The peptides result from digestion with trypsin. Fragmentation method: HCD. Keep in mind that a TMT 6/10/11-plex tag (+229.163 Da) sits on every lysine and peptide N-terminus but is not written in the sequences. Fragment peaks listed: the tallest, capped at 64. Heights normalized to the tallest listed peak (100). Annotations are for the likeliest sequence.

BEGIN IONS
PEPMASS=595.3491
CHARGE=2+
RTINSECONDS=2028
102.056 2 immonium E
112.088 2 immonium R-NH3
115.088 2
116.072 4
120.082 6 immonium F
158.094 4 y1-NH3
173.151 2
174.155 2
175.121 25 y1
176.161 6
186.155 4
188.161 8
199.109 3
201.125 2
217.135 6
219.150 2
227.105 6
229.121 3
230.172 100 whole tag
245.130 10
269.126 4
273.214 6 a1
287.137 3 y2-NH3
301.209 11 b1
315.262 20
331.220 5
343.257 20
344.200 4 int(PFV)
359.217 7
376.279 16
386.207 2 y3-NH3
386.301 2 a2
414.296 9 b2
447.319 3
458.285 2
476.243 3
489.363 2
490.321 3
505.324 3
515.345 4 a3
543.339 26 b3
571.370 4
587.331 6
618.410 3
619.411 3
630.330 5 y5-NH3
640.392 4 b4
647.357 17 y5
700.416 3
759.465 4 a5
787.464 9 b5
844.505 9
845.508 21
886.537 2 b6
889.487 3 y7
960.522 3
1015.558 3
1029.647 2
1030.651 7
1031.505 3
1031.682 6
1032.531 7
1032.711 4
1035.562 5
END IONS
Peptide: ALEPFVER
Reliability: 99%
Close rivals: nothing close
Mods: only the fixed ones | Chemical formula: C52[13C]4H89N12[15N]O15 | Calculated monoisotopic mass: 1188.6706 Da | Precursor error: +11.0 ppm | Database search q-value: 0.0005